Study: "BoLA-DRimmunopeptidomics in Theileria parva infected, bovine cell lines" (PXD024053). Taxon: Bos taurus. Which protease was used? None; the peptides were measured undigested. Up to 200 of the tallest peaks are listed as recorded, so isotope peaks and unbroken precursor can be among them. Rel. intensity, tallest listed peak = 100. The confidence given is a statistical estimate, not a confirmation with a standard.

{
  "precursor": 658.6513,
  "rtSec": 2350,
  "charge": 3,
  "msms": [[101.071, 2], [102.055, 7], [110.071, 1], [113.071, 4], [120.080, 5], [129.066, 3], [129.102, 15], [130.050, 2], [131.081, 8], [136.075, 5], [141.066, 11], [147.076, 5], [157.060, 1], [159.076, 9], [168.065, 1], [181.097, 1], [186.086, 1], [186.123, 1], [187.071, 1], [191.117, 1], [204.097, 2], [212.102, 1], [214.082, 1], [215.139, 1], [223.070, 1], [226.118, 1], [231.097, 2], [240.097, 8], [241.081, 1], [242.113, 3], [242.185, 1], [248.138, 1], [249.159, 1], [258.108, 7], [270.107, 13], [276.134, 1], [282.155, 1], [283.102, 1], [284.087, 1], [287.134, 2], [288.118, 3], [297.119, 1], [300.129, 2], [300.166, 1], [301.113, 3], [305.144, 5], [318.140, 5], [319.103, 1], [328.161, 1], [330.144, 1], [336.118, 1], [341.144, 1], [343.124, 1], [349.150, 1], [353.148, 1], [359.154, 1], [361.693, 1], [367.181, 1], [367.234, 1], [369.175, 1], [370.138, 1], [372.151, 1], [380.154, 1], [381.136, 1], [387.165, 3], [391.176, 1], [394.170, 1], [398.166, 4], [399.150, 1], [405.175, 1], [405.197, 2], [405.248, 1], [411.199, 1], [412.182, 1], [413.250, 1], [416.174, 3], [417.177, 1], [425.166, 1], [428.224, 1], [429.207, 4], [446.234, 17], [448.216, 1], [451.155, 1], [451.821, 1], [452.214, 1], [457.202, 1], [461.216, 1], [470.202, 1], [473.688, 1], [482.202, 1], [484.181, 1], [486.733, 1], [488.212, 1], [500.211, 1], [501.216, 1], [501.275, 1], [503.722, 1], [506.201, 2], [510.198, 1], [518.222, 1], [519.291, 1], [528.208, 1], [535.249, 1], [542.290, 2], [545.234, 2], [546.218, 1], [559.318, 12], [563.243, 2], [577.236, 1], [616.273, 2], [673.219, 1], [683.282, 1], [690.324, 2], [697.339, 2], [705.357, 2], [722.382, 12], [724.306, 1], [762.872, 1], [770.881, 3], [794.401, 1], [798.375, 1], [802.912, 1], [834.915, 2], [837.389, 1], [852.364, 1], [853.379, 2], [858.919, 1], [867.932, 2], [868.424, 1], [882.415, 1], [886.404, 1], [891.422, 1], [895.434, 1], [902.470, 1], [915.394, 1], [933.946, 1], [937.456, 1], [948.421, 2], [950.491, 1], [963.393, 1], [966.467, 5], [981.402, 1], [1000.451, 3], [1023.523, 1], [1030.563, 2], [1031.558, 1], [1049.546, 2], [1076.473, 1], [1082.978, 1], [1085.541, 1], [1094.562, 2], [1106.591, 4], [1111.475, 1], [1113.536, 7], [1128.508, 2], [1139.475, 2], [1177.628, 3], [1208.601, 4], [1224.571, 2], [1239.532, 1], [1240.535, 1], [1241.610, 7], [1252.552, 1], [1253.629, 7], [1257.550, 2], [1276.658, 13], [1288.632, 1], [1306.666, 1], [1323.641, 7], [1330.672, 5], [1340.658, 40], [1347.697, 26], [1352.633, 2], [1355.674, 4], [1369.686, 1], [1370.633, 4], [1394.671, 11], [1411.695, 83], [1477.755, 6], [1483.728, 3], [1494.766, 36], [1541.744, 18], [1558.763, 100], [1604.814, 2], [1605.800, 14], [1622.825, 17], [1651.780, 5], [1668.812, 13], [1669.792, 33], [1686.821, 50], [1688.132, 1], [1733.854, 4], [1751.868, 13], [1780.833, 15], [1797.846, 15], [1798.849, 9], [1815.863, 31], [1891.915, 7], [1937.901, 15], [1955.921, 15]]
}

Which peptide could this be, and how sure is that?
GTEQFASM[Oxidation]RDLYIKNGQ [confident, 99%]

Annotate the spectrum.
imm. Q at 101.071 | imm. E at 102.055 | imm. F at 120.080 | y1-H2O at 129.066 | y1-NH3 at 130.050 | a2 at 131.081 | imm. Y at 136.075 | b2-H2O at 141.066 | y1 at 147.076 | b2 at 159.076 | y2-H2O at 186.086 | y2-NH3 at 187.071 | y2 at 204.097 | int(TE) at 231.097 | int(EQ-H2O) at 240.097 | int(IK) at 242.185 | int(QF-CO) at 248.138 | int(EQ) at 258.108 | b3-H2O at 270.107 | int(QF) at 276.134 | b3 at 288.118 | y3-H2O at 300.129 | int(KNG) at 300.166 | y3-NH3 at 301.113 | y3 at 318.140 | int(TEQ-H2O) at 341.144 | int(TEQ) at 359.154 | y6^2 at 361.693 | int(EQF-H2O) at 387.165 | int(SM[Oxidation]R) at 391.176 | b4-H2O at 398.166 | b4-NH3 at 399.150 | int(EQF) at 405.175 | int(YIK) at 405.248 | int(IKNG) at 413.250 | b4 at 416.174 | b4 13C at 417.177 | y4-H2O at 428.224 | y4-NH3 at 429.207 | y4 at 446.234 | b9-H2O^2 at 503.722 | int(SM[Oxidation]RD) at 506.201 | int(YIKN) at 519.291 | a5 at 535.249 | y5-NH3 at 542.290 | b5-H2O at 545.234 | b5-NH3 at 546.218 | y5 at 559.318 | b5 at 563.243 | b6-H2O at 616.273 | y12-H2O^2 at 697.339 | y6-NH3 at 705.357 | y6 at 722.382 | y13-H2O^2 at 770.881 | y14-H2O^2 at 834.915 | y8 at 950.491 | y9 at 1106.591 | a10 at 1111.475 | b10 at 1139.475 | a11 at 1224.571 | b11 at 1252.552 | y10 at 1253.629 | y11-CH4SO at 1276.658 | y11-NH3 at 1323.641 | y11 at 1340.658 | y12-CH4SO at 1347.697 | y12-NH3 at 1394.671 | y12 at 1411.695 | y13-CH4SO at 1494.766 | y13-NH3 at 1541.744 | y13 at 1558.763 | y14-CH4SO at 1622.825 | y14-H2O at 1668.812 | y14-NH3 at 1669.792 | y14 at 1686.821 | y15-CH4SO at 1751.868 | y15-H2O at 1797.846 | y15-H2O 13C at 1798.849 | y15 at 1815.863

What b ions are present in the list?
b2, b3, b4, b5, b10 and b11.

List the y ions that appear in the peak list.
y1, y2, y3, y4, y5, y6, y8, y9, y10, y11, y12, y13, y14 and y15.